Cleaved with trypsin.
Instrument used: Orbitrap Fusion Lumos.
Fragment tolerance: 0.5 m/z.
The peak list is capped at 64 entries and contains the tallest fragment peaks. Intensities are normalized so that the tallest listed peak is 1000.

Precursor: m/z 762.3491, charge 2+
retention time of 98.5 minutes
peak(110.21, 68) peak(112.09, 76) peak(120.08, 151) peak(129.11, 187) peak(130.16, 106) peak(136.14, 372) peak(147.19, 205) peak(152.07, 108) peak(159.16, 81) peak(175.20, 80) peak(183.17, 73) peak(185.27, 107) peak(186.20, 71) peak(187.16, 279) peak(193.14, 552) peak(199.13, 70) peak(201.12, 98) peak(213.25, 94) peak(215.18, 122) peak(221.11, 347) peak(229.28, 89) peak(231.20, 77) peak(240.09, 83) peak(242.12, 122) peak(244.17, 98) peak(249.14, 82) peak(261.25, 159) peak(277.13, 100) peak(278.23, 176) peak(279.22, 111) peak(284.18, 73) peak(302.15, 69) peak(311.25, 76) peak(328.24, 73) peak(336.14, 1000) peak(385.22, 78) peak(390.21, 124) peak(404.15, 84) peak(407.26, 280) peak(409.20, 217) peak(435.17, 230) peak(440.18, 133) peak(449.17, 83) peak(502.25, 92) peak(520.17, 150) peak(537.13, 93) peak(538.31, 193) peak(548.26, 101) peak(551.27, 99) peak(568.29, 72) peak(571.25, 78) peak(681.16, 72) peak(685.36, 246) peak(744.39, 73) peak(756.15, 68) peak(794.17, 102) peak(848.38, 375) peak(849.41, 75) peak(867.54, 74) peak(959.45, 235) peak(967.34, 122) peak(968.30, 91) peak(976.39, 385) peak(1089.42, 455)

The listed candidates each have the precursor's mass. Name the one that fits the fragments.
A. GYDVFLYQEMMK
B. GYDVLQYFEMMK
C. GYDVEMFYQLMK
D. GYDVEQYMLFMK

GYDVLQYFEMMK, choice B. Matched b and y ion counts: 8 for A, 12 for B, 6 for C and 7 for D.

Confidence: very high, 99%
Fragment matches: immonium F at 120.08, y1-18 at 129.11, immonium Y at 136.14, y1 at 147.19, a2 at 193.14, b2 at 221.11, y2 at 278.23, b3 at 336.14, a4 at 407.26, y3 at 409.20, b4 at 435.17, y4-18 or a5 at 520.17, y4 at 538.31, b5 at 548.26, y5 at 685.36, y6 at 848.38, y6 M+1 at 849.41, y7-17 at 959.45, y7 at 976.39, y8 at 1089.42